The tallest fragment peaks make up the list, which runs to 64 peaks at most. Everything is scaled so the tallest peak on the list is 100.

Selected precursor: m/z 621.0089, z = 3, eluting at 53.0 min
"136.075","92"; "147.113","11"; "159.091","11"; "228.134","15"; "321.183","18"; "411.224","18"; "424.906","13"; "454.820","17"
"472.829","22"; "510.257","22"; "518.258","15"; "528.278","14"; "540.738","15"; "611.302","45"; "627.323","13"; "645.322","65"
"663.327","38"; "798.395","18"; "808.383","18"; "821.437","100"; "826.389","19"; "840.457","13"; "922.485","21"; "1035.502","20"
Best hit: LNQTALQAVTPITSFEK, probability 99%
Theoretical neutral mass: 1859.9993 Da; Precursor error: +3.0 ppm; Explained intensity: 40%; Bonds covered: 8 of 16; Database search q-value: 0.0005; Source protein: DCC-interacting protein 13-beta (appl2.L, Q642Q2); Location: 390-406; Protein's organism: Xenopus laevis; Observed mass: 1860.005 Da; Residues the ladder does not order: L1-N2, Q3-A5, L6-A8, P11-I12, S14-E16
Fragment ions: 147.11 is y1; 228.13 is b2; 411.22 is y7²⁺; 510.26 is y4; 528.28 is b5; 611.30 is y5; 821.44 is y7; 840.46 is b8; 922.49 is y8

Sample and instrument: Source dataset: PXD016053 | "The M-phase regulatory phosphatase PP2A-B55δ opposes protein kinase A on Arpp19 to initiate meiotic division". Source species: Xenopus laevis. Proteins trypsin-digested overnight, desalted on ZipTip C18; nanoLC (50 cm PepMap C18, 98 min gradient) on Q Exactive Plus, full scan 70,000 resolution, HCD Top20 data-dependent MS/MS. Enzyme used for proteolysis: trypsin. Source instrument: Q Exactive Plus.